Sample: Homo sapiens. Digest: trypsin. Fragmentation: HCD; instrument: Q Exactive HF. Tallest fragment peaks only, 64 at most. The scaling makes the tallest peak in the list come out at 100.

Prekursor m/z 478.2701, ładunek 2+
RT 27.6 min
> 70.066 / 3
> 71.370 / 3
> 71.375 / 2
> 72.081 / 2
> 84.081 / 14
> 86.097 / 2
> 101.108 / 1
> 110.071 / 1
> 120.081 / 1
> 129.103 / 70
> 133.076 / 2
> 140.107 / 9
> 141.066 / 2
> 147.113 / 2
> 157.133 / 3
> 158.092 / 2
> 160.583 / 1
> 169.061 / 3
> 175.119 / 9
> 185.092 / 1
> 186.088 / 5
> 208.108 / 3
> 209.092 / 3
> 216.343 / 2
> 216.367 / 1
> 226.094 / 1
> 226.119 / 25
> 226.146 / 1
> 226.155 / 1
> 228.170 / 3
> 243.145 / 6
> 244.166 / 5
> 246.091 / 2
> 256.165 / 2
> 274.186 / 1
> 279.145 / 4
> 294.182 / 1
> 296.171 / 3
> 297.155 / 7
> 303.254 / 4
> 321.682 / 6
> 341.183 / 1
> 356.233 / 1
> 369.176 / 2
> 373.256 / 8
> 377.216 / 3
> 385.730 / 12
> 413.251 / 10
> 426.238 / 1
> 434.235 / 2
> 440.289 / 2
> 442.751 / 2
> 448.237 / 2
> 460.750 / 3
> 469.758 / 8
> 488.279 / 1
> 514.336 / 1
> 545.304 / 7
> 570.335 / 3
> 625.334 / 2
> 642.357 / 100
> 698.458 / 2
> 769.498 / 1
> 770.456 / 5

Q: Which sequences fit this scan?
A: ANKPGDVVR (prob. 0.99)

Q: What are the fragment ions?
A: y6 642.357, b5-NH3^2 226.119, K-NH3 immonium 84.081, y7^2 385.730, y1 175.119, prec-NH3^2 469.758, y3 373.256, b3-NH3 297.155, y5 545.304, y6^2 321.682, int(NK) 243.145, y7 770.456, b2 186.088, b2-NH3 169.061, P immonium 70.066, y7-NH3^2 377.216, b3-H2O 296.171, a2 158.092, int(PGDV) 369.176, V immonium 72.081, y8^2 442.751, y6-NH3 625.334, y8-NH3^2 434.235, int(KP) 226.155, y2 274.186, y3-NH3 356.233, K immonium 101.108, y4 488.279

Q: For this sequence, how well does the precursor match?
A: By calculation the m/z is 478.2696, which means an error of +1.0 ppm.

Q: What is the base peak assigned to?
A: The peak at m/z 642.357 is the ion y6, which here means the last 6 residues (PGDVVR), charge 1+.